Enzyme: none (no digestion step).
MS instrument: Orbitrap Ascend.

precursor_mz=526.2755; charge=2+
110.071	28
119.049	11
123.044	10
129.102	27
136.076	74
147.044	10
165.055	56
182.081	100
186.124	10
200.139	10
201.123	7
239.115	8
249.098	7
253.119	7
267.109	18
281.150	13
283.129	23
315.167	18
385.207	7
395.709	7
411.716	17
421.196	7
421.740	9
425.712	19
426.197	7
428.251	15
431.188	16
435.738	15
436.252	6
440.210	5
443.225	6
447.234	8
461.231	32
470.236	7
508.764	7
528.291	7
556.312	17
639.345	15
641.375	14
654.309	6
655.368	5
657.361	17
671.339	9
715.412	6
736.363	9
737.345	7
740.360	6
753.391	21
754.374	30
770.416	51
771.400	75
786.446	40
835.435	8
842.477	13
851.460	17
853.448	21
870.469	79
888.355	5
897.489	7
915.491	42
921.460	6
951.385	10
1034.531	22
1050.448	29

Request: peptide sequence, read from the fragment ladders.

The 2+ precursor ion, m/z 526.2755, has neutral mass 1050.536 Da.

b series (read from the N-terminus; start 1.007, a proton):
b2 200.139: +199.132 = possibly A + K (order not shown)
b3 315.167: +115.028 = D
b4 428.251: +113.084 = L/I
b5 556.312: +128.061 = Q
b6 657.361: +101.049 = T
b7 771.400: +114.039 = N
b8 870.469: +99.069 = V
Interval from the last b ion to the full peptide (MH+ less H2O): 163.06 = Y

From these steps alone: [gap 199.132]DLQTNVY. L stands for leucine or isoleucine, which have the same mass.

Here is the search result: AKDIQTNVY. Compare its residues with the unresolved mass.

199.132 Da is AK, whose residues add up to 199.132.
Calculated mass 1050.535 Da; observed 1050.536 Da.

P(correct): 0.99
Peak annotations:
- Y immonium, 136.08
- y1+, 182.08
- b2+, 200.14
- y2+, 281.15
- b3+, 315.17
- b4+, 428.25
- b8++, 435.74
- internal-QTNV, 443.23
- b5+, 556.31
- b6-H2O+, 639.35
- b6+, 657.36
- b7-H2O+, 753.39
- b7-NH3+, 754.37
- b7+, 771.40
- a8+, 842.48
- b8-NH3+, 853.45
- b8+, 870.47
Likely also present: HEAERNIAL/2 at m/z 526.78, with b2+ 267.11, y6+ 715.41, y7+ 786.45, y8+ 915.49, b8+ 921.46